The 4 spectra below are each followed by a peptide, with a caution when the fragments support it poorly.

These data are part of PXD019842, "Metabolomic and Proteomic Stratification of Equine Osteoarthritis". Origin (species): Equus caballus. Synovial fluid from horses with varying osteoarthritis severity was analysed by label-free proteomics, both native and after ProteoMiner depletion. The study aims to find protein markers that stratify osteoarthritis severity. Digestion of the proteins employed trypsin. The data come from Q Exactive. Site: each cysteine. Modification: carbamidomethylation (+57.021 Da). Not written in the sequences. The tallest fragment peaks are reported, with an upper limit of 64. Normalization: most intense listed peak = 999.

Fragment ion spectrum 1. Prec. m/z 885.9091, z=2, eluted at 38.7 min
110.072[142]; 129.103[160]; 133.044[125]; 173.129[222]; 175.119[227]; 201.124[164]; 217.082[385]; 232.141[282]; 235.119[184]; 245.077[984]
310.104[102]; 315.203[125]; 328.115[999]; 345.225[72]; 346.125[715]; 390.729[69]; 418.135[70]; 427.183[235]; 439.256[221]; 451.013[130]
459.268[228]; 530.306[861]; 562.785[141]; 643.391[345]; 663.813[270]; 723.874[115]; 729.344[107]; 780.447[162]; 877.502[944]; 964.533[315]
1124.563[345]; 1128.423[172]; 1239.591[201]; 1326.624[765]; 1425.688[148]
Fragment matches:
y1	175.119
y2	232.141
y3	345.225
y4	459.268
y5	530.306
y6	643.391
y7	780.447
y8	877.502
y8++	439.256
y9	964.533
y10	1124.563
y10++	562.785
y11	1239.591
y12	1326.624
y12++	663.813
y13	1425.688
b2	245.077
b3	346.125
b10	1128.423
b3-H2O	328.115
b4-H2O	427.183
a2	217.082
int TV-CO	173.129
int TV	201.124
int PH	235.119
H immonium	110.072
C(cam) immonium	133.044
Candidate peptides:
* DETVSDCSPHIANIGR: secure, 99%
Mods: only the fixed ones
Calculated monoisotopic mass: 1769.8003 Da
Explained intensity: 92%
Precursor neutral mass: 1769.804 Da

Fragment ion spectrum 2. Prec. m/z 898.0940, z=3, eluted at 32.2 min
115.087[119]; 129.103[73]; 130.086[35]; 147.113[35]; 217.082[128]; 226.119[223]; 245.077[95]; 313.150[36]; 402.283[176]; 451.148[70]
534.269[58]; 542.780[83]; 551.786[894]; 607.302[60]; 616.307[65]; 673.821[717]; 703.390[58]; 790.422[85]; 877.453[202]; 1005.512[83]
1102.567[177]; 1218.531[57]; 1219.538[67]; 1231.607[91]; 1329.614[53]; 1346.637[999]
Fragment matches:
y1	147.113
b10	1231.607
b10++	616.307
b11	1346.637
b11++	673.821
y1-H2O	129.103
y1-NH3	130.086
b10-H2O++	607.302
b11-NH3	1329.614
int DE-CO	217.082
int DE	245.077
int PGSA	313.150
Candidate peptides:
* HSYFEKPKVDDEPM(+15.99)DVDKGPGSAK: uncertain, 55%
* other: uncertain, 45%
Precursor neutral mass: 2691.260 Da

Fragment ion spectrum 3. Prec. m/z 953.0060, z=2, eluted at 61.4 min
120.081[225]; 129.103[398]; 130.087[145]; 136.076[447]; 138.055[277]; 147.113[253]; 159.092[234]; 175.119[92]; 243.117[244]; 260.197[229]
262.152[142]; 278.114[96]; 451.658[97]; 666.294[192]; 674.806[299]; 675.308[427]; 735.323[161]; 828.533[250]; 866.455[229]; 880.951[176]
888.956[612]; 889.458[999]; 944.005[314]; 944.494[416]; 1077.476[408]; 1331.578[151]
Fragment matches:
y1	147.113
y2	260.197
y7	828.533
b2	278.114
b5	735.323
b8	1077.476
b10++	674.806
y1-H2O	129.103
y1-NH3	130.087
b10-NH3	1331.578
b10-NH3++	666.294
p-H2O++	944.005
p-NH3++	944.494
Y immonium	136.076
W immonium	159.092
b10++ 13C	675.308
Candidate peptides:
* YNWRDNLDRDIALLK: probable, 90%
Mods: none
Calculated monoisotopic mass: 1903.9904 Da
Explained intensity: 59%
Precursor neutral mass: 1903.997 Da

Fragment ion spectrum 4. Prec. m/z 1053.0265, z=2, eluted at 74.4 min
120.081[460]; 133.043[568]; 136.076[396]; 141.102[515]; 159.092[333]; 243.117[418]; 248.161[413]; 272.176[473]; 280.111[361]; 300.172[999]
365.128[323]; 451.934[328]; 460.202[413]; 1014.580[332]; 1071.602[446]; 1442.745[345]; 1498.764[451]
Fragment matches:
y2	248.161
y9	1014.580
y10	1071.602
y15	1498.764
b2	300.172
b3	460.202
a2	272.176
int CFG	365.128
F immonium	120.081
C(cam) immonium	133.043
W immonium	159.092
Candidate peptides:
* IWCFGPDGTGPNILTDITK: probable, 90%
Mods: only the fixed ones
Calculated monoisotopic mass: 2104.0299 Da
Explained intensity: 69%
Precursor neutral mass: 2104.038 Da